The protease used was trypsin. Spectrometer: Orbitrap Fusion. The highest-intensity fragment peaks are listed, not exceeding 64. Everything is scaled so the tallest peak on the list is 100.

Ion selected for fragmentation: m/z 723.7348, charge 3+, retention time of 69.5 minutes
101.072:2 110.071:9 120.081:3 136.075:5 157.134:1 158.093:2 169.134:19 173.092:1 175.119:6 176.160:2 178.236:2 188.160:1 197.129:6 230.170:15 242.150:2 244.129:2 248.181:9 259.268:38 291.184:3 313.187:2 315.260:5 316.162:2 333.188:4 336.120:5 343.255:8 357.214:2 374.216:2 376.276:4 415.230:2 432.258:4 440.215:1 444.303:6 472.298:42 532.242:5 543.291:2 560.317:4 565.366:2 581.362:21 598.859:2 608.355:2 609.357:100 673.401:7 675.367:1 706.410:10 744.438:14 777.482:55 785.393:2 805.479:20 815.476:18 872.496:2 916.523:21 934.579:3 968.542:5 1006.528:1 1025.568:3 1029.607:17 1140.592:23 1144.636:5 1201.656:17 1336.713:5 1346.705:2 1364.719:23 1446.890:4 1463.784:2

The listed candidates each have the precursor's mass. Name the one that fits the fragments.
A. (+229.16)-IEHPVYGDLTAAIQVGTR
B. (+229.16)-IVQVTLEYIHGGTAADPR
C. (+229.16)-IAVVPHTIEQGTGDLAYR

A
Matches among the b and y ions: 21 for A, 2 for B and 3 for C.

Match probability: 99%
Fragment assignments:
101.072  immonium Q
110.071  immonium H
136.075  immonium Y
158.093  y1-NH3
169.134  int PV-CO
173.092  int TA
175.119  y1
197.129  int PV
230.170  cleaved tag
242.150  int IQ
244.129  int TAA
313.187  int AIQ
315.260  a1
316.162  y3-NH3
333.188  y3
336.120  int YGD
343.255  b1
357.214  int LTAA
415.230  y4-NH3
432.258  y4
444.303  a2
472.298  b2
532.242  int PVYGD
543.291  y5-NH3
560.317  y5
581.362  a3
609.357  b3
673.401  y6
706.410  b4
744.438  y7
777.482  a5
805.479  b5
815.476  y8
916.523  y9
968.542  b6
1025.568  b7
1029.607  y10
1140.592  b8
1144.636  y11
1201.656  y12
1336.713  b10-H2O
1346.705  y13-H2O
1364.719  y13
1463.784  y14